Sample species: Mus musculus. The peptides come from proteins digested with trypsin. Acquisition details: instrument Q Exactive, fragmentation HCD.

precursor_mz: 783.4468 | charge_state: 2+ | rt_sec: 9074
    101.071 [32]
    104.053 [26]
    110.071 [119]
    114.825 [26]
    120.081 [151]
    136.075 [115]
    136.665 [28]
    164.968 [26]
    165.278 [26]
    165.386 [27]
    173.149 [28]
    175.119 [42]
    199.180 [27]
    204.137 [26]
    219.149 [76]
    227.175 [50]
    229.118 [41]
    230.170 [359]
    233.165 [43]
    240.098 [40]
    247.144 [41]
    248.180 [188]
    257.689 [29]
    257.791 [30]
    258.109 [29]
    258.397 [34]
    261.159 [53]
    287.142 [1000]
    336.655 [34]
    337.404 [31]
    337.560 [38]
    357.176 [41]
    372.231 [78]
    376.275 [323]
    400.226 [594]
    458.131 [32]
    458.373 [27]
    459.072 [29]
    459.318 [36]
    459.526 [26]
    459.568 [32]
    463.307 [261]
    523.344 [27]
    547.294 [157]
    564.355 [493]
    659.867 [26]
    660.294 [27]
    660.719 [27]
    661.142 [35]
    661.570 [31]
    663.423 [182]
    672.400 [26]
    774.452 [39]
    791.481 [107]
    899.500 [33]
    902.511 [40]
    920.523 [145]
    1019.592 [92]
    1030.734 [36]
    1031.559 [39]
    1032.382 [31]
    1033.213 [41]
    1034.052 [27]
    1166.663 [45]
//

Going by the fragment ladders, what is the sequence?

The neutral mass calculated from the precursor m/z 783.4468 and charge 2+ is 1564.879 Da.

y series read C-terminus first; origin at water plus a proton (19.018):
y1 376.275: +357.257 = K(+229.16)
y2 463.307: +87.032 = S
y3 564.355: +101.048 = T
y4 663.423: +99.068 = V
y5 791.481: +128.058 = Q
y6 920.523: +129.042 = E
y7 1019.592: +99.069 = V
y8 1166.663: +147.071 = F
From: last y ion; to: whole peptide (MH+); difference: 399.22 = an open gap

Reading the b ions from the N-terminus, with a proton (1.007) as the start:
b(n) 287.142: +286.135 = an open gap
b(n) 400.226: +113.084 = L/I
b(n) 547.294: +147.068 = F

These singly charged ions give only part of the sequence: [gap 286.135]LFVEQVTSK(+229.16). Read L as L or I.

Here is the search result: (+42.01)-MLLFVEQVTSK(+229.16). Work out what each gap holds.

286.135 Da is (+42.01)-ML, whose residues add up to 286.135.
Whole peptide: calculated 1564.874 Da, measured 1564.879.

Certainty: confident
Ions assigned:
m/z 101.071: imm(Q)
m/z 104.053: imm(M)
m/z 120.081: imm(F)
m/z 199.180: internal LL-CO
m/z 219.149: internal FV-CO
m/z 227.175: internal LL
m/z 229.118: internal VE
m/z 230.170: tag ion
m/z 233.165: internal LF-CO
m/z 240.098: internal EQ-H2O
m/z 247.144: internal FV
m/z 258.109: internal EQ
m/z 261.159: internal LF
m/z 287.142: b2
m/z 357.176: internal VEQ
m/z 372.231: a3
m/z 376.275: y1
m/z 400.226: b3
m/z 463.307: y2
m/z 547.294: b4
m/z 564.355: y3
m/z 663.423: y4
m/z 791.481: y5
m/z 902.511: y6-H2O
m/z 920.523: y6
m/z 1019.592: y7
m/z 1166.663: y8